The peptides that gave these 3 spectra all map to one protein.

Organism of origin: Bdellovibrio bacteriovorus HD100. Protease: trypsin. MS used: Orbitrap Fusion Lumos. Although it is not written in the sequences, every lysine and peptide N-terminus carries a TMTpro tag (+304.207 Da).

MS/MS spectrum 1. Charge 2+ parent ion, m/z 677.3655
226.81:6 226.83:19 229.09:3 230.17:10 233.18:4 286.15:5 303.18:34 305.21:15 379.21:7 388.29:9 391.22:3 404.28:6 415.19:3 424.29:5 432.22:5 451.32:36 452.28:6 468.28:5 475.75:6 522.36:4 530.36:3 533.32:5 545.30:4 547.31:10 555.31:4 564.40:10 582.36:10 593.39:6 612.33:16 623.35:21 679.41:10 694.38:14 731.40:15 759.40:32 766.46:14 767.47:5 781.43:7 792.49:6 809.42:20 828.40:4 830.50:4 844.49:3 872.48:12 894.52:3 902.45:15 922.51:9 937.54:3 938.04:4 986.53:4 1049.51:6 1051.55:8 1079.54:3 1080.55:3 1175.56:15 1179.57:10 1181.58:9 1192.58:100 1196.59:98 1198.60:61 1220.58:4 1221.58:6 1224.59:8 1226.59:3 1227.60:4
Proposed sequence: FGNWLEGAR [0.99]
Identified fragments:
  303.18 y3
  432.22 y4
  545.30 y5
  902.45 y8
  452.28 b1
  623.35 b3
  809.42 b4
  922.51 b5
  1051.55 b6
  286.15 y3-NH3
  415.19 y4-NH3
  828.40 y7-NH3
  424.29 a1
  781.43 a4
  305.21 tag ion

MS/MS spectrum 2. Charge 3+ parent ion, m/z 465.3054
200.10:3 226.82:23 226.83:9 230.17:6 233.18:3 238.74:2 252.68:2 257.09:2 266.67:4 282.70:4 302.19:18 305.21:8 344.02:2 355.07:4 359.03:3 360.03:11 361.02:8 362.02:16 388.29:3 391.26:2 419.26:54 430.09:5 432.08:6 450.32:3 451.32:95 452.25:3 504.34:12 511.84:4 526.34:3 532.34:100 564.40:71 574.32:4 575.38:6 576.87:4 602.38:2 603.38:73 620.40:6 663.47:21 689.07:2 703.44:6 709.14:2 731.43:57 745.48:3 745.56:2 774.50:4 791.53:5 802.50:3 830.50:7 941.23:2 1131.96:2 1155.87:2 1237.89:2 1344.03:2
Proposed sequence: NLAQVLK [0.99]
Identified fragments:
  451.32 y1
  564.40 y2
  282.70 y2++
  663.47 y3
  791.53 y4
  419.26 b1
  532.34 b2
  603.38 b3
  731.43 b4
  830.50 b5
  774.50 y4-NH3
  391.26 a1
  504.34 a2
  575.38 a3
  703.44 a4
  802.50 a5
  200.10 internal AQ
  305.21 tag ion

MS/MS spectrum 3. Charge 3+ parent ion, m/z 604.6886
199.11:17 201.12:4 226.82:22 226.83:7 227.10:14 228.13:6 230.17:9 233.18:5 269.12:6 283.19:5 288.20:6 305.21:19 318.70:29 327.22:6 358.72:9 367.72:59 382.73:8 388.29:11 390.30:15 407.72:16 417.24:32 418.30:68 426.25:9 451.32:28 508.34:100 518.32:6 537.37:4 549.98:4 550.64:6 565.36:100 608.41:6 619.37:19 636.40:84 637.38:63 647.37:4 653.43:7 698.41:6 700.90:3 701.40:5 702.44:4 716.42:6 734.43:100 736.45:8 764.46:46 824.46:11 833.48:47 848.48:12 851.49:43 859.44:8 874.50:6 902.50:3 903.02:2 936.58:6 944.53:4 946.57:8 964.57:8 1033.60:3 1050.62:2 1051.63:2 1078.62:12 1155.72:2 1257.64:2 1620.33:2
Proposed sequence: IFAQSLNPEGK [0.99]
Identified fragments:
  451.32 y1
  508.34 y2
  637.38 y3
  734.43 y4
  367.72 y4++
  848.48 y5
  418.30 b1
  565.36 b2
  636.40 b3
  764.46 b4
  851.49 b5
  964.57 b6
  1078.62 b7
  619.37 y3-H2O
  716.42 y4-H2O
  358.72 y4-H2O++
  944.53 y6-NH3
  833.48 b5-H2O
  946.57 b6-H2O
  390.30 a1
  537.37 a2
  608.41 a3
  936.58 a6
  1050.62 a7
  199.11 internal PE-CO
  201.12 internal SL
  227.10 internal PE
  228.13 internal LN
  305.21 tag ion
  1051.63 a7 isotope

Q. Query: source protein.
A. Isoleucine--tRNA ligase (ileS, Q6MKX0).

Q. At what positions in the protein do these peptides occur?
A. IFAQSLNPEGK (36-46), FGNWLEGAR (449-457), NLAQVLK (779-785).

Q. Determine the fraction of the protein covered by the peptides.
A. Coverage by residue: 27 of 1056 (3%).